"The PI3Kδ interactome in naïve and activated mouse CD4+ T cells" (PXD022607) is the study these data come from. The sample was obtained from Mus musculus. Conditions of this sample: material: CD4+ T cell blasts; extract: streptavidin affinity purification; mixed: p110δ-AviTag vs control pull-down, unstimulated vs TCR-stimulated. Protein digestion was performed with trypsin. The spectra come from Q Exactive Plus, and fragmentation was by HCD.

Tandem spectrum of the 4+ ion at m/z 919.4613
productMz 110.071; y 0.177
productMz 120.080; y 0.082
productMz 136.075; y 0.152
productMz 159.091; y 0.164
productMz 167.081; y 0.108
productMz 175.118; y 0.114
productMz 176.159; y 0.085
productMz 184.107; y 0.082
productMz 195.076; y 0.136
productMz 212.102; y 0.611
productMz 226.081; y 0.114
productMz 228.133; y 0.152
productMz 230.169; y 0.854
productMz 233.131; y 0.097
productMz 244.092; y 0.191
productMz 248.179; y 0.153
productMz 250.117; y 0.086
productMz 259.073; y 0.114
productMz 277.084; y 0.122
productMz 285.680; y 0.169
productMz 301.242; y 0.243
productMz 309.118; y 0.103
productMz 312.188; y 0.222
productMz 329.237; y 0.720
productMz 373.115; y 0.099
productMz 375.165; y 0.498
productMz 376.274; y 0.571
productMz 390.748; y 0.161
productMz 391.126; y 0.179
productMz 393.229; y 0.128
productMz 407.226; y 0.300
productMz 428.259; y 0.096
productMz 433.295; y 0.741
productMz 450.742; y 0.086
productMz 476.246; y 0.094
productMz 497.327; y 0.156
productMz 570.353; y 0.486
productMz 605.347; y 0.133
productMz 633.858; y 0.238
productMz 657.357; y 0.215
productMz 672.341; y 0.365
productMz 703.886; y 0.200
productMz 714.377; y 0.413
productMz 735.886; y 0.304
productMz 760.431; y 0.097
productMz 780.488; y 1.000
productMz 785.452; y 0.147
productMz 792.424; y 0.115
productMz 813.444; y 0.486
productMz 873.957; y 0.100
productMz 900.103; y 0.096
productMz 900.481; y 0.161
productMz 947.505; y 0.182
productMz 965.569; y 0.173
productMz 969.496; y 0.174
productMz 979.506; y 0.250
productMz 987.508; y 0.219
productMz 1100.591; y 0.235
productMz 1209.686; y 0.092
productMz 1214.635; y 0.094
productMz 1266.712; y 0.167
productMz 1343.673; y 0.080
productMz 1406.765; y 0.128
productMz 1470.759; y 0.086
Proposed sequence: (+229.16)-VPAC(+57.02)GVSSLNEM(+15.99)INPNYIGM(+15.99)GPFGQPLHGK(+229.16) (secure)
Modified residues: a TMT 6/10/11-plex tag on the N-terminus, carbamidomethylation on C4, oxidation on M12, oxidation on M20 and a TMT 6/10/11-plex tag on K30
Molecular formula: C156[13C]8H258N40[15N]2O47S3
Error: -8.2 ppm
Intensity explained: 83%
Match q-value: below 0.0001
Protein match: Phosphatidylinositol 3,4,5-trisphosphate 5-phosphatase 1 (Inpp5d, Q9ES52)
Residues: 902-931
Protein's organism: Mus musculus
Precursor neutral mass: 3673.816 Da
Fragment assignments: y1 (376.274); y2 (433.295); y3 (570.353); y3^2 (285.680); y5 (780.488); y5^2 (390.748); y7 (965.569); y9 (1209.686); y9^2 (605.347); y10 (1266.712); y10^2 (633.858); y12 (1470.759); y12^2 (735.886); y13^2 (792.424); y14^2 (873.957); y16^2 (979.506); b1 (329.237); b3 (497.327); b4 (657.357); b5 (714.377); b6 (813.444); b7 (900.481); b8 (987.508); b9 (1100.591); b10 (1214.635); b11 (1343.673); y12-64 (1406.765); y12-64^2 (703.886); y13-64^2 (760.431); y16-64^2 (947.505); b8-18 (969.496); a1 (301.242); a6 (785.452); int NP-28 (184.107); int NP (212.102); int NE-18 (226.081); int LN (228.133); int NE (244.092); int EM(+15.99)-18 (259.073); int EM(+15.99) (277.084); int NEM(+15.99)-18 (373.115); int M(+15.99)IN (375.165); int NEM(+15.99) (391.126); imm H (110.071); imm F (120.080); imm Y (136.075); whole tag (230.169)